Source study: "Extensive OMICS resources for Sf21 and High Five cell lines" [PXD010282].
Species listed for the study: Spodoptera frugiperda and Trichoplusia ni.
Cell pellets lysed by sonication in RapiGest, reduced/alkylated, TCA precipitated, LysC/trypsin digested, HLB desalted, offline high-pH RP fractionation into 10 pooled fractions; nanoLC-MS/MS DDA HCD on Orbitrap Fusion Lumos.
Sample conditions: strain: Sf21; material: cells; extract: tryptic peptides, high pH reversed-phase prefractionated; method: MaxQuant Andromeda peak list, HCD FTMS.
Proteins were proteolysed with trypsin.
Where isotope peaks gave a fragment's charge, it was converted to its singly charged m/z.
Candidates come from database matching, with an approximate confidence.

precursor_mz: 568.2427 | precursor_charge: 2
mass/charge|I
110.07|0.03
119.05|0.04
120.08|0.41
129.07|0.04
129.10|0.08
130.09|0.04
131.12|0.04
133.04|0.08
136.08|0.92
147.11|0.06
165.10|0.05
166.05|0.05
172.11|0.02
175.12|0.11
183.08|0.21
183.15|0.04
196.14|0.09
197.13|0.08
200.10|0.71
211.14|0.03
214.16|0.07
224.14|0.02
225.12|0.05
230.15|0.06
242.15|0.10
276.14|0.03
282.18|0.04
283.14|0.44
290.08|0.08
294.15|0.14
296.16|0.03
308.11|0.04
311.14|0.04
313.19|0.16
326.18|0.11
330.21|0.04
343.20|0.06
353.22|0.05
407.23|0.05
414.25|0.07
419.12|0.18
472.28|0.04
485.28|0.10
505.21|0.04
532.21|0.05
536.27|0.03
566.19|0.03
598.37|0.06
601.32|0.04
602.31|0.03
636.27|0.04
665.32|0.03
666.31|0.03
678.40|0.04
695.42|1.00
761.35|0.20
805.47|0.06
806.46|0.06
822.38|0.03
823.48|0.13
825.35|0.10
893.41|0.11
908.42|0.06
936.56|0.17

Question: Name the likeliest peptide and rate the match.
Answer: YFC[Carbamidomethyl]EEIM[Oxidation]K [99%]

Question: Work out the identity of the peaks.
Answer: immonium Y = 136.08, a2 = 283.14, immonium F = 120.08, y6-CH4SO = 761.35, internal C[Carbamidomethyl]EE = 419.12, y2 = 294.15, y6 = 825.35, y1-H2O = 129.10, immonium C(cam) = 133.04, y2-CH4SO = 230.15, y7-CH4SO = 908.42, y1 = 147.11, y3 = 407.23, internal C[Carbamidomethyl]EEI = 532.21, b2 = 311.14, y5-CH4SO = 601.32, y1-NH3 = 130.09, y4-CH4SO = 472.28, y4 = 536.27, y2-H2O = 276.14, internal FC[Carbamidomethyl]EE = 566.19, y5 = 665.32